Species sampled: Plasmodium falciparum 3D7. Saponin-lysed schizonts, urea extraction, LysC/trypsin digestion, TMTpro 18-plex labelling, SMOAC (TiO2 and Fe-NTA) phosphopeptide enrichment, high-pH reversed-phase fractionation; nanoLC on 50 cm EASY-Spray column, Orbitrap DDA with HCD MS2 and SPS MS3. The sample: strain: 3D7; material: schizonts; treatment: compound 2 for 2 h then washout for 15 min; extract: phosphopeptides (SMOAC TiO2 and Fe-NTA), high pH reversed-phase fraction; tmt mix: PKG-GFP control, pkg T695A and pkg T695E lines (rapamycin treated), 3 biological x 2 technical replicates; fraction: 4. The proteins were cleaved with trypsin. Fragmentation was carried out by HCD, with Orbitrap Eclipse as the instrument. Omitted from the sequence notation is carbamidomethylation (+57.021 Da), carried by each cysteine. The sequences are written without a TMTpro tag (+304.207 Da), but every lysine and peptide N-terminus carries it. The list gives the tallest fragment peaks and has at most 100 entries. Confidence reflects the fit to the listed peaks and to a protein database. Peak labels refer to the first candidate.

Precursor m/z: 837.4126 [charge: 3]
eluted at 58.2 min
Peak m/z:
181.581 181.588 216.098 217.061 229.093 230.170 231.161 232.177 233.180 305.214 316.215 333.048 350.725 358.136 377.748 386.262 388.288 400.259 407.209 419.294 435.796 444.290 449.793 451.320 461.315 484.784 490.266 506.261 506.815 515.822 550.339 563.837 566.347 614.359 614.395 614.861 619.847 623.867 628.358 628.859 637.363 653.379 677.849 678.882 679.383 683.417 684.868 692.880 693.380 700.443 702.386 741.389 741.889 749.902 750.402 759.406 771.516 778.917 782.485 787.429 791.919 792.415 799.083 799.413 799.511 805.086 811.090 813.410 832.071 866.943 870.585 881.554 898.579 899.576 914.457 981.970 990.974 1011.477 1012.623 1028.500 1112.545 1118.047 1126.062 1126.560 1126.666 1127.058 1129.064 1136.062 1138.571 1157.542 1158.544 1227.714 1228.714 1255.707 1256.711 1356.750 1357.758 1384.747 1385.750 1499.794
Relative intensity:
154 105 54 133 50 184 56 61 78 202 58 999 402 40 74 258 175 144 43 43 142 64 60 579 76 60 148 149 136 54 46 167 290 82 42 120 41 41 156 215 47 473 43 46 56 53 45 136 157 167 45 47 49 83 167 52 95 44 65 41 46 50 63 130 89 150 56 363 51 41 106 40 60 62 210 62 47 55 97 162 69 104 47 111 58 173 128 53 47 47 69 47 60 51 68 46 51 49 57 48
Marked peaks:
* 231.16 = b1++
* 305.21 = intact tag
* 316.22 = b3++
* 350.73 = b4-H3PO4++
* 358.14 = internal NNE
* 400.26 = b5-H3PO4++
* 407.21 = y4++
* 449.79 = b6-H3PO4++
* 451.32 = y1
* 461.32 = b1
* 490.27 = b6-NH3++
* 506.82 = b7-H3PO4++
* 563.84 = b8-H3PO4++
* 566.35 = y2
* 614.40 = b3-NH3
* 628.36 = b9-H3PO4++
* 628.86 = b9-H3PO4++ isotope
* 653.38 = y3
* 692.88 = b10-H3PO4++
* 693.38 = b10-H3PO4++ isotope
* 700.44 = b4-H3PO4
* 749.90 = b11-H3PO4++
* 799.51 = b5-H3PO4
* 813.41 = y4
* 898.58 = b6-H3PO4
* 899.58 = b6-H3PO4 isotope
* 914.46 = y5
* 1011.48 = y6-NH3
* 1012.62 = b7-H3PO4
* 1028.50 = y6
* 1126.67 = b8-H3PO4
* 1157.54 = y7
* 1255.71 = b9-H3PO4
* 1256.71 = b9-H3PO4 isotope
* 1384.75 = b10-H3PO4
* 1385.75 = b10-H3PO4 isotope
Proposed sequence: RLGS(ph)VVNNEENTCSDK
Assignment confidence: very high
Modified residues: phosphorylation on S4
Elemental formula: C87[13C]14H171N26[15N]4O39PS
Error: +1.2 ppm
Backbone bonds with an ion: 9 of 15
Protein's organism: Plasmodium falciparum
Observed mass: 2509.216 Da
Residues the ladder does not order: L2-G3, S4-E9